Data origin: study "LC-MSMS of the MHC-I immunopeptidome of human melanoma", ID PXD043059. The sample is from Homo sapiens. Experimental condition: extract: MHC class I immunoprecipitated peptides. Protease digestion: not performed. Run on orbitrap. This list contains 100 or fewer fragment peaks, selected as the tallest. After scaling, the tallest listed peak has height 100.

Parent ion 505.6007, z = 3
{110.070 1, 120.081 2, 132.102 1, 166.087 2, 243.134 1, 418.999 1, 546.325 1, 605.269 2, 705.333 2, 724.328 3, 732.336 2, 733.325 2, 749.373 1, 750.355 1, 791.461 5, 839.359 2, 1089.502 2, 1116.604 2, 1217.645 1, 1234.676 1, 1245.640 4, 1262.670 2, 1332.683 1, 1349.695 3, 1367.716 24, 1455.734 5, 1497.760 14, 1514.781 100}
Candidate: RLRHIDGREESF
ID confidence: 0.90
Alternative assignments: -
Formula: C64H103N23O20; Theoretical neutral mass: 1513.7750 Da; Precursor error: +3.5 ppm; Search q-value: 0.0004; Protein: Branched-chain alpha-ketoacid dehydrogenase kinase (BCKDK, O14874); Residues: 399-410
Fragment assignments:
y1: 166.087
y6: 724.328
y7: 839.359
y9: 1089.502
b6: 791.461
b10: 1262.670
b11: 1349.695
b4-NH3: 546.325
b9-NH3: 1116.604
b10-NH3: 1245.640
b11-NH3: 1332.683
a10: 1234.676
precursor: 1514.781
H immonium: 110.070
F immonium: 120.081